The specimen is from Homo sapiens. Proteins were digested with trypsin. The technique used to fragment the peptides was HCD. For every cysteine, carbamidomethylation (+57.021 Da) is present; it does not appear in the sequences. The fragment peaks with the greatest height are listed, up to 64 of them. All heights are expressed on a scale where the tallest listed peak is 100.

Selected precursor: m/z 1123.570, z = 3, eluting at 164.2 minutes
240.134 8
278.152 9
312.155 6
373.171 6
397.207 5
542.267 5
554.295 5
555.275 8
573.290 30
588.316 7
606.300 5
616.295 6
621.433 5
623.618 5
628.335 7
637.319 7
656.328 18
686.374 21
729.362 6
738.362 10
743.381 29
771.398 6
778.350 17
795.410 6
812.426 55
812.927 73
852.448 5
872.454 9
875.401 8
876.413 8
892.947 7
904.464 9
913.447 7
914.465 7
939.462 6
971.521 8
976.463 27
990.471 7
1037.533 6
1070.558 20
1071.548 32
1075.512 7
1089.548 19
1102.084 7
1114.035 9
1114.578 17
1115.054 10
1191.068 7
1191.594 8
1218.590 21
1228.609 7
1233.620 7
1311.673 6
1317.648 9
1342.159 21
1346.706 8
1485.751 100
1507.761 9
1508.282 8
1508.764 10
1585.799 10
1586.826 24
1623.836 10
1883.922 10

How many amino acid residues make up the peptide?
A total of 28 residues.

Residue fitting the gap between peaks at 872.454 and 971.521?
The separation is 99.067, consistent with valine (V) at residue mass 99.068.

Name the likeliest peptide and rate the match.
VTEKDIWVQEPESKDVPAVEITHTFWER
P(correct): 0.99
Also possible: none found

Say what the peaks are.
* 312.155 = b(3)-18
* 373.171 = int EKD
* 397.207 = int PAVE
* 555.275 = b(5)-18
* 573.290 = b(5)
* 606.300 = b(10)-17^2+
* 637.319 = y(4)
* 656.328 = int PESKDV
* 686.374 = b(6)
* 738.362 = y(5)
* 743.381 = y(12)^2+
* 872.454 = b(7)
* 875.401 = y(6)
* 876.413 = y(6) 13C
* 892.947 = b(15)^2+
* 914.465 = y(15)^2+
* 971.521 = b(8)
* 976.463 = y(7)
* 1071.548 = y(8)-18
* 1089.548 = y(8)
* 1191.068 = y(20)-17^2+
* 1218.590 = y(9)
* 1228.609 = b(10)
* 1317.648 = y(10)
* 1342.159 = y(22)^2+
* 1485.751 = y(12)
* 1883.922 = b(16)